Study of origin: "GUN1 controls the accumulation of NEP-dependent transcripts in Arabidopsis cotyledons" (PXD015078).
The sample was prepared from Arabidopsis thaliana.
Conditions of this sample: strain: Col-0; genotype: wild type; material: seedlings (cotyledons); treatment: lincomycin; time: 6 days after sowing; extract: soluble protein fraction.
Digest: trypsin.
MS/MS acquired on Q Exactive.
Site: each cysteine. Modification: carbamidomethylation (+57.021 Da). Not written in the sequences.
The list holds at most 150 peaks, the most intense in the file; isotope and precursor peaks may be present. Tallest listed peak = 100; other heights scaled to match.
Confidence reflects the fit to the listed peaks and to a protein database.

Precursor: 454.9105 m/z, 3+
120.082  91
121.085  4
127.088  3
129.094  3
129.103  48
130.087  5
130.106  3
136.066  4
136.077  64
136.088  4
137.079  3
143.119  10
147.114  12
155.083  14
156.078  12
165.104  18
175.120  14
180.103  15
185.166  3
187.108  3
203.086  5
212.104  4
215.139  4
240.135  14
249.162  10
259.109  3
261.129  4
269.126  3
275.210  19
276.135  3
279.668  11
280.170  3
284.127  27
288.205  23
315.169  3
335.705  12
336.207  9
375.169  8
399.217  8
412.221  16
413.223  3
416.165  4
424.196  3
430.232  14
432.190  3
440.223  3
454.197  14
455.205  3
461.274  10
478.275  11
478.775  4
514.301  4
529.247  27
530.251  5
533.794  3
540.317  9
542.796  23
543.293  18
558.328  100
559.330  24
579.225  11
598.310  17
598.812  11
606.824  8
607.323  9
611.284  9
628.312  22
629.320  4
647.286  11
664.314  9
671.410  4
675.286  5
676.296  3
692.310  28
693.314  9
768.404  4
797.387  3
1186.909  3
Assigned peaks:
147.114  y1
275.210  y2
461.274  y4
558.328  y5
279.668  y5²⁺
671.410  y6
261.129  b2
529.247  b5
692.310  b6
129.103  y1-H2O
130.087  y1-NH3
540.317  y5-H2O
542.796  y10-H2O²⁺
628.312  b6-CH4SO
675.286  b6-NH3
664.314  a6
269.126  int(GPN)
284.127  int(PGE)
315.169  int(GEK)
375.169  int(PNY)
412.221  int(PGEK)
416.165  int(M(ox)GPN)
432.190  int(GPNY)
136.077  immonium Y
130.106  y1-H2O isotope
137.079  immonium Y isotope
280.170  y5²⁺ isotope
413.223  int(PGEK) isotope
530.251  b5 isotope
543.293  y10-H2O²⁺ isotope
559.330  y5 isotope
629.320  b6-CH4SO isotope
693.314  b6 isotope
Peptide call: IM(ox)GPNYIPGEKK 99%
Mods: oxidation on M2
Formula: C61H99N15O18S
Calculated mass: 1361.7013 Da
Mass error: +6.1 ppm
Intensity explained: 55%
Cleavages seen: 7 of 11
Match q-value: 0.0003
Source protein: Elongation factor 2 (LOS1, Q9ASR1)
Residues: 411-422
Taxon: Arabidopsis thaliana
Precursor neutral mass: 1361.710 Da
Order not shown by the fragments: I1-M2, G3-N5, G9-E10